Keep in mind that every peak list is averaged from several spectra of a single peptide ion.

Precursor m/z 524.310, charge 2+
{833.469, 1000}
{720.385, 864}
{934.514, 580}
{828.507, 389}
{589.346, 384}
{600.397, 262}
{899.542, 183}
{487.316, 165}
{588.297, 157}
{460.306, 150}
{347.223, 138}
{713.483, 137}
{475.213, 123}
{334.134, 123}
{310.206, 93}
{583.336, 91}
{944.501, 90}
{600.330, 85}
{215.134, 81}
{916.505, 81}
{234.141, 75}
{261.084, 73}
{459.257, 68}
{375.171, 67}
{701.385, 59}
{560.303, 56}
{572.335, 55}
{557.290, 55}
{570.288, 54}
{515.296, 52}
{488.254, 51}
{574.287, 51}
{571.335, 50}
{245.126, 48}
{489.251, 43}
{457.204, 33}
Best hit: LTLMEIISK [near certain, 99%]
Elemental formula: C47H86N10O14S; Theoretical neutral mass: 1046.6046 Da; Intensity explained: 69%
Interpreted peaks: {"215.134": "b2", "234.141": "y2", "245.126": "int. LM", "261.084": "int. ME", "310.206": "b3-H2O", "347.223": "y3", "459.257": "b4", "460.306": "y4", "475.213": "int. TLME", "515.296": "prec-H2O^2", "560.303": "a5", "570.288": "b5-H2O", "571.335": "y5-H2O", "588.297": "b5", "589.346": "y5", "701.385": "b6", "720.385": "y6", "833.469": "y7", "916.505": "y8-H2O", "934.514": "y8"}

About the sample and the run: Species sampled: Zea mays. Ion dissociation was performed by CID.